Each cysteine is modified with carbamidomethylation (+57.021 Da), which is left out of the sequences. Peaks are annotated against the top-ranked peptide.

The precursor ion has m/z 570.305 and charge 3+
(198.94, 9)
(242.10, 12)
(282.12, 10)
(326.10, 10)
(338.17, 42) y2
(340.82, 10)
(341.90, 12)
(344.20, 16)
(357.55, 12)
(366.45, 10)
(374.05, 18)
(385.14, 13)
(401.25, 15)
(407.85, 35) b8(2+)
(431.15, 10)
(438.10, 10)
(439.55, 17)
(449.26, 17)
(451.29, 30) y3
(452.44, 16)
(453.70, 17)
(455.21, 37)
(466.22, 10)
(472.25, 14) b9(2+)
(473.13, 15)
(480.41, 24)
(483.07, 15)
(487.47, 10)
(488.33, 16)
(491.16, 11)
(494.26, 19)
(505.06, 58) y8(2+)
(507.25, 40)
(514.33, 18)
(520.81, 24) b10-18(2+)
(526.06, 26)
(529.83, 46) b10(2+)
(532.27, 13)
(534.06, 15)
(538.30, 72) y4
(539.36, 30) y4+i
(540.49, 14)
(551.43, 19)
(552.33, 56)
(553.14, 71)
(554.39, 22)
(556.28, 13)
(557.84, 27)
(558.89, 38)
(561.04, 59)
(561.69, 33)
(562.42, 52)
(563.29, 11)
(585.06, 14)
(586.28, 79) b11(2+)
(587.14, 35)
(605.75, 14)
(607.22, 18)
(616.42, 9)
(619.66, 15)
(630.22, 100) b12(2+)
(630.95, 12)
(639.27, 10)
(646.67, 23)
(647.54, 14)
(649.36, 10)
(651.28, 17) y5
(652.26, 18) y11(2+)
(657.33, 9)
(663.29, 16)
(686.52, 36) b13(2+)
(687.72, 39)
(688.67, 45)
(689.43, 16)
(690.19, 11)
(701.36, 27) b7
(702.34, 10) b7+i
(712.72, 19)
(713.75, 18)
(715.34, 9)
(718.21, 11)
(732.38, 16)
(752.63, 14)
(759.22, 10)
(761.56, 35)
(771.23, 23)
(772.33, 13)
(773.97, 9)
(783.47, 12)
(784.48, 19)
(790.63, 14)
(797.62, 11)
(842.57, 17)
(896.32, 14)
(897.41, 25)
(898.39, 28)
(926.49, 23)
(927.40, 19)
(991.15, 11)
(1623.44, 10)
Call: NHGPVPVLEDISLYR
Estimated confidence: 99%
Runners-up: -
Bond coverage: 8 of 14 | Taxon: Ceratopteris richardii

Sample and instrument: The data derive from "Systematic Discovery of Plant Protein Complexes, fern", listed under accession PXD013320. Sample organism: Ceratopteris richardii. Conditions of this sample: run type: fraction series; material: frond extract; extract: native extract, size exclusion chromatography. Proteins were digested with trypsin. Spectrometer: Orbitrap Fusion. Expect fragment mass errors of up to 0.5 m/z.